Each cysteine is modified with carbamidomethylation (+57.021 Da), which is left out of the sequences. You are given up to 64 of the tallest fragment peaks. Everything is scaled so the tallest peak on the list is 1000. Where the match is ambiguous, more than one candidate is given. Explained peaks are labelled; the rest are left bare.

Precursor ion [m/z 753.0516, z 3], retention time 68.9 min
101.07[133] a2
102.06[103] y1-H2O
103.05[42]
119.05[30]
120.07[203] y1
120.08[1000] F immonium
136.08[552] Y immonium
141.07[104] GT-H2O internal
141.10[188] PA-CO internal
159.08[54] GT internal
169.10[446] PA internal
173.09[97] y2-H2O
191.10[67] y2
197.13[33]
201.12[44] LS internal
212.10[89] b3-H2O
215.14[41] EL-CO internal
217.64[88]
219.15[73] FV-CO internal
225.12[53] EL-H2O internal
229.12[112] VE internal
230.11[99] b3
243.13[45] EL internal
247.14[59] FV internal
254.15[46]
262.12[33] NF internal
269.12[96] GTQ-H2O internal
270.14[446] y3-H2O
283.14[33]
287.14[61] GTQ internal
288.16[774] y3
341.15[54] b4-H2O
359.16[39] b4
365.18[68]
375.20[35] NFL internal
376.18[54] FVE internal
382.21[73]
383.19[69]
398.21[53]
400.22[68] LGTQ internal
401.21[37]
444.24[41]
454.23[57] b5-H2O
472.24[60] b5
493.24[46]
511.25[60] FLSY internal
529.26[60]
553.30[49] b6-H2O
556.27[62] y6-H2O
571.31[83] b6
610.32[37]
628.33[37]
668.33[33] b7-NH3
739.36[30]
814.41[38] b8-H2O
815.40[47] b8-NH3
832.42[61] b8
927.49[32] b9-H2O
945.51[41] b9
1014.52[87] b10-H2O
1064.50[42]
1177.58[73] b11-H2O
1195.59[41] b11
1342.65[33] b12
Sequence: AGTELVNFLSYFVELGTQPAT 0.99
Modifications: none; Chemical formula: C104H157N23O33; Calculated monoisotopic mass: 2256.1314 Da; Precursor error: +0.7 ppm; Share of listed intensity explained: 88%; From protein: Apolipoprotein A-II (APOA2, P02652); Peptide ends: one end was not made by the enzyme

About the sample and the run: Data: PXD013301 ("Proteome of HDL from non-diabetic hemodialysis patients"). Biological source: Homo sapiens. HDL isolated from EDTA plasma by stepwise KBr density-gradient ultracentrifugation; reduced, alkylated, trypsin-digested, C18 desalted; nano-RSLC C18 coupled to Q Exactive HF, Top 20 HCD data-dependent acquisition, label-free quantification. Sample conditions: material: HDL from plasma; clinical group: hemodialysis, non-diabetic. Proteins were proteolysed with trypsin.